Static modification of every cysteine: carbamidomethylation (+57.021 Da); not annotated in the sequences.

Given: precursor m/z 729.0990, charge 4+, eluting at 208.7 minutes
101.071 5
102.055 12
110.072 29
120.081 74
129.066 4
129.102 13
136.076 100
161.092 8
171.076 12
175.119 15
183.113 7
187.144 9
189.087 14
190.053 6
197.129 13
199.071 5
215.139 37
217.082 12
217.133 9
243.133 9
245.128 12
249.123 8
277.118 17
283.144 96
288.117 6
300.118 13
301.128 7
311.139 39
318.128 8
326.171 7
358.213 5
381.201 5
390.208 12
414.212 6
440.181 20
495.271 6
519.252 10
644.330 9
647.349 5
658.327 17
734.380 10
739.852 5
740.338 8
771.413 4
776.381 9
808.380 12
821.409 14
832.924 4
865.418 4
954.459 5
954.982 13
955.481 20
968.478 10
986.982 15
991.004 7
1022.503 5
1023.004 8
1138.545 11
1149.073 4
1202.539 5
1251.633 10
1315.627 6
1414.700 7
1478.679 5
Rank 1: YFEITSEAPFLHYLSM[+15.9949]FSSKESQR
Probability: 0.99
Precursor error: -0.8 ppm; Matched intensity: 91%; Backbone bonds with an ion: 15 of 23; Source protein: Coronin-1A (CORO1A, P31146); Species: Homo sapiens
Peak assignments: Q immonium (101.071), E immonium (102.055), H immonium (110.072), F immonium (120.081), Y immonium (136.076), int(TS-CO) (161.092), int(TS-H2O) (171.076), y1 (175.119), int(IT-CO) (187.144), int(TS) (189.087), int(IT-H2O) (197.129), int(SE-H2O) (199.071), int(IT) (215.139), int(SE) (217.082), int(PF-CO) (217.133), int(EI) (243.133), int(PF) (245.128), int(FE-CO) (249.123), int(FE) (277.118), a2 (283.144), int(SEA) (288.117), int(TSE-H2O) (300.118), int(HY) (301.128), b2 (311.139), int(TSE) (318.128), int(PFL) (358.213), y3 (390.208), int(LHY) (414.212), b3 (440.181), int(PFLH) (495.271), y4 (519.252), y5 (647.349), y11(2+) (658.327), y6 (734.380), y12(2+) (739.852), int(PFLHYL) (771.413), y13-CH4SO(2+) (776.381), y13(2+) (808.380), y7 (821.409), y16-CH4SO(2+) (954.982), y16-CH4SO(2+) 13C (955.481), y8 (968.478), y16(2+) (986.982), y17(2+) (1022.503), y17(2+) 13C (1023.004), y10-CH4SO (1138.545), y10 (1202.539), y11-CH4SO (1251.633), y11 (1315.627), y12-CH4SO (1414.700), y12 (1478.679)

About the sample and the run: Species of origin: Homo sapiens. Conditions of this sample: material: peripheral blood mononuclear cells; treatment: inflammatory stimulation plus dexamethasone; extract: nuclear proteins; method: Q Exactive LC-MS/MS. Proteins were digested with trypsin. MS/MS fragmentation: HCD.